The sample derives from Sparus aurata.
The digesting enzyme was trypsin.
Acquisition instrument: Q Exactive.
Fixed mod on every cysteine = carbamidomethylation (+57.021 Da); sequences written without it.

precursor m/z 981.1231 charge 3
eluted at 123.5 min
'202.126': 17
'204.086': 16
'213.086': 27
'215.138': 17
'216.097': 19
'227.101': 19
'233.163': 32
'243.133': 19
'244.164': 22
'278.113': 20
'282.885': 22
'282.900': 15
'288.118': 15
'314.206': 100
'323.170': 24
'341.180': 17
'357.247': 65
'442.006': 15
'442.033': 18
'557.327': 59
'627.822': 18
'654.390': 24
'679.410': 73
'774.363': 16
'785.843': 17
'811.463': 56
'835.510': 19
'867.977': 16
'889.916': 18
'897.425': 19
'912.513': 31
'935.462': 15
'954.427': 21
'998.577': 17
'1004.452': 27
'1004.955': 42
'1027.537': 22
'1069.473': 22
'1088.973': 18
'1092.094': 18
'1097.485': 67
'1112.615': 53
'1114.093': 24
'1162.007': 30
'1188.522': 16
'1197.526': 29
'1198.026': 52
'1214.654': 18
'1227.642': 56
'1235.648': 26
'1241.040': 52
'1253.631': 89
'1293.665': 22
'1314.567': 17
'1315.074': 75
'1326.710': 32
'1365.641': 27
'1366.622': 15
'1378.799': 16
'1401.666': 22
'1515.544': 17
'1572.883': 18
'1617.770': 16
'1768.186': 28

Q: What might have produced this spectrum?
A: SLLFSAEGETECCMVDNYRPPQPLK
Reliability: 99%

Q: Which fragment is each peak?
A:
* 288.118 = internal SAE
* 314.206 = b_3
* 323.170 = internal PPQ
* 357.247 = y_3
* 679.410 = y_6
* 835.510 = y_7
* 998.577 = y_8
* 1004.452 = y_16²⁺
* 1004.955 = y_16²⁺+i
* 1088.973 = y_18-NH3²⁺
* 1097.485 = y_18²⁺
* 1112.615 = y_9
* 1162.007 = y_19²⁺
* 1188.522 = y_20-H2O²⁺
* 1197.526 = y_20²⁺
* 1198.026 = y_20²⁺+i
* 1227.642 = y_10
* 1241.040 = y_21²⁺
* 1314.567 = y_22²⁺
* 1326.710 = y_11
* 1617.770 = y_13

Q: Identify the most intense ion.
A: m/z 314.206 is identified as b_3, representing the first 3 residues (SLL), charge 1+.

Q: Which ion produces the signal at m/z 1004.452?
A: The peak at m/z 1004.452 is the ion y_16²⁺, which here means the last 16 residues (TECCMVDNYRPPQPLK), charge 2+.

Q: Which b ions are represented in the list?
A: b3.